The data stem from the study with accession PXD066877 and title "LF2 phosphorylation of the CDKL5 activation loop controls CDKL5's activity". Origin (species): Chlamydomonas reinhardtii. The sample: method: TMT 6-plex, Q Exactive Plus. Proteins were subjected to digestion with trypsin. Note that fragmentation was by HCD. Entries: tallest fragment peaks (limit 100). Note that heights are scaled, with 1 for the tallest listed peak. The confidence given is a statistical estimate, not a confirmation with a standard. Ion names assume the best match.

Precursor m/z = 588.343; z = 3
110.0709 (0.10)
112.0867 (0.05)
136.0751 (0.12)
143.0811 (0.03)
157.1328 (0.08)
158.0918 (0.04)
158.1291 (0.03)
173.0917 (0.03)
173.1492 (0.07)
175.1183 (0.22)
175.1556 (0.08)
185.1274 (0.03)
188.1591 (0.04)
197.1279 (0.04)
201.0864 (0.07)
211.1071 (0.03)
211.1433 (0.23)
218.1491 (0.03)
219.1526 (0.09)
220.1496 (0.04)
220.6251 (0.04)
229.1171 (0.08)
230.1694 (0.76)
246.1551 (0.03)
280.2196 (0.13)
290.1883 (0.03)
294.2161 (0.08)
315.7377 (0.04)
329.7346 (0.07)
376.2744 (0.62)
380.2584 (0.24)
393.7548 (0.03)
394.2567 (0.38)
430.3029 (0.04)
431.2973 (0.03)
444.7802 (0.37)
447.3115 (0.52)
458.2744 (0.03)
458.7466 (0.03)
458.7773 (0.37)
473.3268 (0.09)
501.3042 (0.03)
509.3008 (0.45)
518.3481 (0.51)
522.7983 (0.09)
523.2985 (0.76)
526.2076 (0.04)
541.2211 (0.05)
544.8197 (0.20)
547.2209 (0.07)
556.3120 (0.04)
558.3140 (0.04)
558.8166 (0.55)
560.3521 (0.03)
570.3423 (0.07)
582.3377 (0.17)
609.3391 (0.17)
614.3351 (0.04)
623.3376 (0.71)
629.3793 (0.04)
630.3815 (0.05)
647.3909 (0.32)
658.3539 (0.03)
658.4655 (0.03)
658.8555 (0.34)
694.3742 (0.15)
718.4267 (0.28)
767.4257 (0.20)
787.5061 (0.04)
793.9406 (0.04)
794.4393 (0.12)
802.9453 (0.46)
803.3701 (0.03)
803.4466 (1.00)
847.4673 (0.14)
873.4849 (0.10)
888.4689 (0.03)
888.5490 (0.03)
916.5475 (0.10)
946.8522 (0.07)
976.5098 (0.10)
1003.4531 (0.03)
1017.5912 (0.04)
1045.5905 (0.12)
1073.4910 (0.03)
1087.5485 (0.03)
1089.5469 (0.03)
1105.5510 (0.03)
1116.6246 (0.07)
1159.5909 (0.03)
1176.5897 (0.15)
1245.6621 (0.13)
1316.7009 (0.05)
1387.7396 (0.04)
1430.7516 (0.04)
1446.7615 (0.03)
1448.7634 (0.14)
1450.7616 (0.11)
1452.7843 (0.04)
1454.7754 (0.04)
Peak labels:
- internal AA, 143.0811
- internal AE-CO, 173.0917
- internal AE, 201.0864
- intact tag, 230.1694
- b1++, 294.2161
- b2++, 329.7346
- y1, 376.2744
- b3++, 394.2567
- y2, 447.3115
- b4++, 458.7773
- y3, 518.3481
- b5++, 523.2985
- b6++, 558.8166
- prec-H2O+++, 582.3377
- b7-H2O++, 614.3351
- b7++, 623.3376
- y4-H2O, 629.3793
- y4, 647.3909
- b2, 658.4655
- b8++, 658.8555
- b9++, 694.3742
- y5, 718.4267
- b3, 787.5061
- y6, 847.4673
- a4, 888.5490
- b4, 916.5475
- y7, 976.5098
- a5, 1017.5912
- b5, 1045.5905
- y8-H2O, 1087.5485
- y8, 1105.5510
- b6, 1116.6246
- y9, 1176.5897
- b7, 1245.6621
- b8, 1316.7009
- b9, 1387.7396
Best candidate: [TMT6plex]-K[TMT6plex]AEEEAEAAK[TMT6plex], probability 99%
PTMs: a TMT 6/10/11-plex tag on the N-terminus, a TMT 6/10/11-plex tag on K1 and a TMT 6/10/11-plex tag on K10; Calculated monoisotopic mass: 1762.0081 Da; Intensity explained: 55%; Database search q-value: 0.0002; Protein match: Uncharacterized protein (CHLRE_11g482001v5, A0A2K3D8S7); Position in protein: 98-107; Organism: Chlamydomonas reinhardtii; Measured neutral mass: 1762.007 Da